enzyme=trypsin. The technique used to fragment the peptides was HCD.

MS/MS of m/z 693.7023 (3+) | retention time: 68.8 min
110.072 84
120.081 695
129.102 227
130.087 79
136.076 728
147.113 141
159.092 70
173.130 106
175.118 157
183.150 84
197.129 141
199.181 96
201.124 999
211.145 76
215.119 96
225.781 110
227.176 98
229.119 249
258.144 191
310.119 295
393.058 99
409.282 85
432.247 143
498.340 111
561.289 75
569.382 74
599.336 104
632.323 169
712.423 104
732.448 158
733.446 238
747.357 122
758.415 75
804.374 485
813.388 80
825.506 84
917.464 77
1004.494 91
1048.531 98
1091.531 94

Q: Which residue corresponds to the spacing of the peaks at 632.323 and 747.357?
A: Observed 115.034, residue mass 115.027, matched to aspartate (D).

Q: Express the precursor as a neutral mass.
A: (m/z − 1.00728) × 3 = 2078.085 Da.

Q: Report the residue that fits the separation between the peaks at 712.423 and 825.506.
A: The gap comes to 113.083. The residue that fits is leucine or isoleucine (L/I), residue mass 113.084.

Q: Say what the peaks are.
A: {"y1-18": 129.102, "y1-17": 130.087, "Imm-Y": 136.076, "y1": 147.113, "internal-LL-28": 199.181, "a2": 201.124, "internal-LL": 227.176, "b2": 229.119, "y2-18": 258.144, "y4": 432.247, "y5": 561.289, "b6": 599.336, "y6": 632.323, "b7": 712.423, "y7": 747.357, "y8": 804.374, "b8": 825.506, "y9": 917.464, "y10": 1004.494, "y11": 1091.531}

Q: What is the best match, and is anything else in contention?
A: DLSGLLLLYSSLGDAEGVEK [firm]

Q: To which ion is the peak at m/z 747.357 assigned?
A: The ion y7 gives the peak at m/z 747.357; it corresponds to the last 7 residues (DAEGVEK), charge 1+.